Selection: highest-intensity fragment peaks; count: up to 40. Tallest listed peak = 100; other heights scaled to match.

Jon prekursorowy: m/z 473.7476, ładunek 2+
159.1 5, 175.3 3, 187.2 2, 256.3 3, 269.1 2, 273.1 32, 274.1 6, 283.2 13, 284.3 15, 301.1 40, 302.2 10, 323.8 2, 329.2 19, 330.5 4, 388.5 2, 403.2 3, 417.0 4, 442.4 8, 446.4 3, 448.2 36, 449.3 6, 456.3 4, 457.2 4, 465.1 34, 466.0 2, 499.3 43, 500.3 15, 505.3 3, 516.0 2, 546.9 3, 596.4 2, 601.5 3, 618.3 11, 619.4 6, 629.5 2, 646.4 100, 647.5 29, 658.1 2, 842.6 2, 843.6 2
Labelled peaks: 175.3 (y(1)), 646.4 (y(6)), 323.8 (y(6)++), 301.1 (b(2)), 283.2 (b(2)-H2O), 273.1 (a(2)), 465.1 (precursor-H2O++), 647.5 (y(6) 13C)
Proposed peptide: HYAASKNR
Est. probability: 50%
Competing matches: something unlisted (confidence 50%)
Neutral mass: 945.481 Da

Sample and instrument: The sample was prepared from Homo sapiens. Protease: trypsin. The instrument was LTQ Orbitrap Elite, and the fragmentation method was CID. Fragments were measured at unit resolution, so match them within 0.5 m/z.